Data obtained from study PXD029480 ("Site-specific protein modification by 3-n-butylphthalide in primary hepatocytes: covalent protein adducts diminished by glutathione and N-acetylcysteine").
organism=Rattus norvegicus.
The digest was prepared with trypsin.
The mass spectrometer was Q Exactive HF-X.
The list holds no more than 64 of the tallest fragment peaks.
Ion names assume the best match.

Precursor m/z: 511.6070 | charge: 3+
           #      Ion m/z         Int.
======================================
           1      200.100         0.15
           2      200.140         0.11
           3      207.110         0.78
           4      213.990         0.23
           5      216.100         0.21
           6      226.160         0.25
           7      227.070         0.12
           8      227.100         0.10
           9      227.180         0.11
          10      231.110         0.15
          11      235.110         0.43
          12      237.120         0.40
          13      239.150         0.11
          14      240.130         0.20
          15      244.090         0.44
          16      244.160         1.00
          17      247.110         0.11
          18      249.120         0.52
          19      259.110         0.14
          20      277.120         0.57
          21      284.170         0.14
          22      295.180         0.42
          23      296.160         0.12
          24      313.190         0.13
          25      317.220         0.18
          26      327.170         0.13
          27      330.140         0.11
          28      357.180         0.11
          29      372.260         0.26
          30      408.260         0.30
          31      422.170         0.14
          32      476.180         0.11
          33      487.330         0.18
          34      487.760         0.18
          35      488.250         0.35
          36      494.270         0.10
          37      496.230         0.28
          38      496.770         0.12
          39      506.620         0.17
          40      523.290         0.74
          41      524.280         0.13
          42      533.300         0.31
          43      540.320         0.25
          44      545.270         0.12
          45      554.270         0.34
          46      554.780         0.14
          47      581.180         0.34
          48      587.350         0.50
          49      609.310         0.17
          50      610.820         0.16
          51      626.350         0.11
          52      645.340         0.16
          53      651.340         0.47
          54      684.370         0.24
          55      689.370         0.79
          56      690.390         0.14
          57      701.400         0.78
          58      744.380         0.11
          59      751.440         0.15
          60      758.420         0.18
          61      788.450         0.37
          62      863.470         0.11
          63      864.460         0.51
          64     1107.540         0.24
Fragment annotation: 200.100 b2; 295.180 b3-H2O; 296.160 b3-NH3; 313.190 b3; 330.140 internal-NSQ; 357.180 internal-LDQ; 372.260 y3; 408.260 b4-H2O; 487.760 y8-H2O++; 488.250 y8-NH3++; 496.770 y8++; 523.290 b5-H2O; 524.280 b5-NH3; 545.270 y9-H2O++; 554.270 y9++; 587.350 y5; 610.820 y10++; 645.340 b11++; 651.340 b6-H2O; 684.370 y6-NH3; 701.400 y6; 864.460 y7; 1107.540 y9
Suggested sequence: QALLDQYNSQKPK
Estimated probability: 99%
PTMs: none
Formula: C67H109N19O22
Mass error: -0.2 ppm
Intensity explained: 39%
Cleavages seen: 9 of 12
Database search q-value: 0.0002
Protein: Catalase (Cat, P04762)
Protein positions: 494-506
Taxon: Rattus norvegicus
Specificity: one end was not made by the enzyme